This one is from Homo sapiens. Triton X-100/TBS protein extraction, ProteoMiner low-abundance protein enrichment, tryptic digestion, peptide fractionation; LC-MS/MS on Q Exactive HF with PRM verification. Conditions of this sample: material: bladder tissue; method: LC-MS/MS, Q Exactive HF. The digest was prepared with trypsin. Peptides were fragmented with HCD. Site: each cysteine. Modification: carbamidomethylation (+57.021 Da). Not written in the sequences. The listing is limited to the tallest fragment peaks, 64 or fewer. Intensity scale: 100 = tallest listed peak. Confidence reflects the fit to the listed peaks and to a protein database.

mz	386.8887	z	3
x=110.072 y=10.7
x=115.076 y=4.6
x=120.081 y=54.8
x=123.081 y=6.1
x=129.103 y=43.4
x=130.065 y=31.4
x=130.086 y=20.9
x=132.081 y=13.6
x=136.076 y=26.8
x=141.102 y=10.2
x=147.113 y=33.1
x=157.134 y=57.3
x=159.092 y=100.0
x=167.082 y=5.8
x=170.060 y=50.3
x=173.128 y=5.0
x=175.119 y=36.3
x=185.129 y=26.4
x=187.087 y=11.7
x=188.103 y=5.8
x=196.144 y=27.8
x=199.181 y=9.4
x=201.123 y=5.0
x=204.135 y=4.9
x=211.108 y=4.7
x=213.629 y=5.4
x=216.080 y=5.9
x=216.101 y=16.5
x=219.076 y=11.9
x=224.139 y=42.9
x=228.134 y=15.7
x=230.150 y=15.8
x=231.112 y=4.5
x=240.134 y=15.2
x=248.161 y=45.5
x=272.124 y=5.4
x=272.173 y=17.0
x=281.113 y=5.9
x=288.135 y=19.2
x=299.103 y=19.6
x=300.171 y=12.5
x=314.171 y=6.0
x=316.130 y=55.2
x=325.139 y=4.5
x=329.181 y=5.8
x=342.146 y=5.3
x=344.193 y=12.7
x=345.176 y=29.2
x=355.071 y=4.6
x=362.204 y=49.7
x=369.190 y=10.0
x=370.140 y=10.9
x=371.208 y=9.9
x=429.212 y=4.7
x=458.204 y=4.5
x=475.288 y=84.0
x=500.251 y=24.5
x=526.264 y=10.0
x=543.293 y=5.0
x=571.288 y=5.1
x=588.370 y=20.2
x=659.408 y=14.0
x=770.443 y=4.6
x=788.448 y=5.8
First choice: ALWEALLNTK
Reliability: almost certain
Modifications: none; Theoretical neutral mass: 1157.6445 Da; Matched intensity: 58%; Protein's organism: Homo sapiens; Neutral mass: 1157.644 Da
Interpreted peaks:
x=110.072 y=10.7 <unknown>
x=115.076 y=4.6 <unknown>
x=120.081 y=54.8 <unknown>
x=123.081 y=6.1 <unknown>
x=129.103 y=43.4 <y1-18>
x=130.065 y=31.4 <unknown>
x=130.086 y=20.9 <y1-17>
x=132.081 y=13.6 <unknown>
x=136.076 y=26.8 <unknown>
x=141.102 y=10.2 <unknown>
x=147.113 y=33.1 <y1>
x=157.134 y=57.3 <a2>
x=159.092 y=100.0 <Imm-W>
x=167.082 y=5.8 <unknown>
x=170.060 y=50.3 <unknown>
x=173.128 y=5.0 <unknown>
x=175.119 y=36.3 <unknown>
x=185.129 y=26.4 <b2>
x=187.087 y=11.7 <unknown>
x=188.103 y=5.8 <unknown>
x=196.144 y=27.8 <unknown>
x=199.181 y=9.4 <unknown>
x=201.123 y=5.0 <unknown>
x=204.135 y=4.9 <unknown>
x=211.108 y=4.7 <unknown>
x=213.629 y=5.4 <unknown>
x=216.080 y=5.9 <unknown>
x=216.101 y=16.5 <unknown>
x=219.076 y=11.9 <unknown>
x=224.139 y=42.9 <unknown>
x=228.134 y=15.7 <int(LN)>
x=230.150 y=15.8 <y2-18>
x=231.112 y=4.5 <unknown>
x=240.134 y=15.2 <unknown>
x=248.161 y=45.5 <y2>
x=272.124 y=5.4 <unknown>
x=272.173 y=17.0 <unknown>
x=281.113 y=5.9 <unknown>
x=288.135 y=19.2 <int(WE-28)>
x=299.103 y=19.6 <unknown>
x=300.171 y=12.5 <int(LW)>
x=314.171 y=6.0 <int(EAL)>
x=316.130 y=55.2 <int(WE)>
x=325.139 y=4.5 <unknown>
x=329.181 y=5.8 <int(LNT)>
x=342.146 y=5.3 <unknown>
x=344.193 y=12.7 <y3-18>
x=345.176 y=29.2 <y3-17>
x=355.071 y=4.6 <unknown>
x=362.204 y=49.7 <y3>
x=369.190 y=10.0 <unknown>
x=370.140 y=10.9 <unknown>
x=371.208 y=9.9 <b3>
x=429.212 y=4.7 <int(LWE)>
x=458.204 y=4.5 <unknown>
x=475.288 y=84.0 <y4>
x=500.251 y=24.5 <b4>
x=526.264 y=10.0 <unknown>
x=543.293 y=5.0 <a5>
x=571.288 y=5.1 <b5>
x=588.370 y=20.2 <y5>
x=659.408 y=14.0 <y6>
x=770.443 y=4.6 <y7-18>
x=788.448 y=5.8 <y7>